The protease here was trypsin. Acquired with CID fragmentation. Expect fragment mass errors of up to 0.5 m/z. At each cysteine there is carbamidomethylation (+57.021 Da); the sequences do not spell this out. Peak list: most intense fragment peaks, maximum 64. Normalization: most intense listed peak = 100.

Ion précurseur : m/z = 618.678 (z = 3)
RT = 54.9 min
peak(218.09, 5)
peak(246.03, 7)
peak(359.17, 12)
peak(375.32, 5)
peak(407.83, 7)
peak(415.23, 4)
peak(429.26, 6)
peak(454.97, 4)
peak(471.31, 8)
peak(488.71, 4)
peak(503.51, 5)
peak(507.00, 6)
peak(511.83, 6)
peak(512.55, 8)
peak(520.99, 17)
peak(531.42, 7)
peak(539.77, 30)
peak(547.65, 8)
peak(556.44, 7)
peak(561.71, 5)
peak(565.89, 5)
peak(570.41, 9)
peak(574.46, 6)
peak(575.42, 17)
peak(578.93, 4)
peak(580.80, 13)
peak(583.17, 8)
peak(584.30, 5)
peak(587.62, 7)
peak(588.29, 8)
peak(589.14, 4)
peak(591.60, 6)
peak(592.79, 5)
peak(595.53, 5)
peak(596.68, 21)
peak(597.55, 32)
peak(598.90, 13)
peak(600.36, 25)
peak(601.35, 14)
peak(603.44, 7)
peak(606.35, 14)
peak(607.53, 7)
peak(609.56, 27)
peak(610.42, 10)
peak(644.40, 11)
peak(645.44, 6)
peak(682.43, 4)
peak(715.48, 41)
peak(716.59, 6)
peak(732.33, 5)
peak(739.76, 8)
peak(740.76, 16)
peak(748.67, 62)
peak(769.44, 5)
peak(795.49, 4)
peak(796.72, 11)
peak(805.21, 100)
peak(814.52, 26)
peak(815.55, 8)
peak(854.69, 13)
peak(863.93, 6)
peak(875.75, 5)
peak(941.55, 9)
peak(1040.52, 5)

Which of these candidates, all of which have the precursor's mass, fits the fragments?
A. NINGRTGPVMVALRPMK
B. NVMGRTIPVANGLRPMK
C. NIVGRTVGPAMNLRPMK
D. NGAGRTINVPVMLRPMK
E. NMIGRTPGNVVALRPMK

Option E: NMIGRTPGNVVALRPMK. Matched ions (b and y): 12 for A, 7 for B, 6 for C, 6 for D and 18 for E.

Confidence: 0.99
Fragment annotation:
218.09,a2
246.03,b2
359.17,b3
375.32,y3
407.83,y7(2+)
471.31,b9(2+)
520.99,b10(2+)
531.42,y4
570.41,b11(2+)
580.80,y16(3+)
591.60,y11(2+)
644.40,y5
645.44,y5 isotope
715.48,y6
716.59,y6 isotope
740.76,b14(2+)
748.67,y14(2+)
805.21,y15(2+)
814.52,y7
815.55,y7 isotope
854.69,b16(2+)
941.55,b9
1040.52,b10